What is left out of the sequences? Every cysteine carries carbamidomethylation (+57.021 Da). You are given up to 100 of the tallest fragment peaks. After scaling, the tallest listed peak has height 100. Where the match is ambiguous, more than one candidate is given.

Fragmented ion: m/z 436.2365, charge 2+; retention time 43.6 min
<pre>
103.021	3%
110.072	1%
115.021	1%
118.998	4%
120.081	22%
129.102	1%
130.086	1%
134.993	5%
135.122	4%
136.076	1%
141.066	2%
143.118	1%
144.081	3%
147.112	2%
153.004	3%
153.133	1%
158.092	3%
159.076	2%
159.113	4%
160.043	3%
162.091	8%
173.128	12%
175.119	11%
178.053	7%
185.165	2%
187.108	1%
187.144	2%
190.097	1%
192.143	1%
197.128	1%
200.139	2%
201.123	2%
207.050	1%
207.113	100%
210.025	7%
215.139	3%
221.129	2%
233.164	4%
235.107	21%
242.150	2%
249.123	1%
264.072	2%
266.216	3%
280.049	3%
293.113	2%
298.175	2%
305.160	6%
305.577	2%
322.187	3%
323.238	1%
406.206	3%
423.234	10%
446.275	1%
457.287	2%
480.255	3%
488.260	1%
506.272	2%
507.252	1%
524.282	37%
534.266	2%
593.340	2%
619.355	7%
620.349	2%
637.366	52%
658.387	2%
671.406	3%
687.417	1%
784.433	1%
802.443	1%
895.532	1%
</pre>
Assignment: SFLTTFR
How sure: almost certain, 99%
Mods: none
Elemental formula: C41H62N10O11
Precursor mass error: -1.7 ppm
Intensity explained: 69%
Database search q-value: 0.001
From protein: Collagen alpha-1(IX) chain (Col9a1, Q05722)
Location: 112-118
Taxon: Mus musculus
Termini: one end was not made by the enzyme
Stretches of unproven order: none
Peak identities: 175.119 (y1), 322.187 (y2), 423.234 (y3), 524.282 (y4), 637.366 (y5), 784.433 (y6), 235.107 (b2), 158.092 (y1-NH3), 305.160 (y2-NH3), 406.206 (y3-NH3), 506.272 (y4-H2O), 507.252 (y4-NH3), 619.355 (y5-H2O), 207.113 (a2), 187.144 (int LT-CO), 197.128 (int LT-H2O), 215.139 (int LT), 221.129 (int TF-CO), 249.123 (int TF), 120.081 (immonium F)

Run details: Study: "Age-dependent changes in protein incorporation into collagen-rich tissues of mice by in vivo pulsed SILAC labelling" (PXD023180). Sample: Mus musculus. Experimental condition: treatment: pulsed SILAC heavy lysine diet. The enzyme used for digestion was trypsin. Fragmentation method: HCD.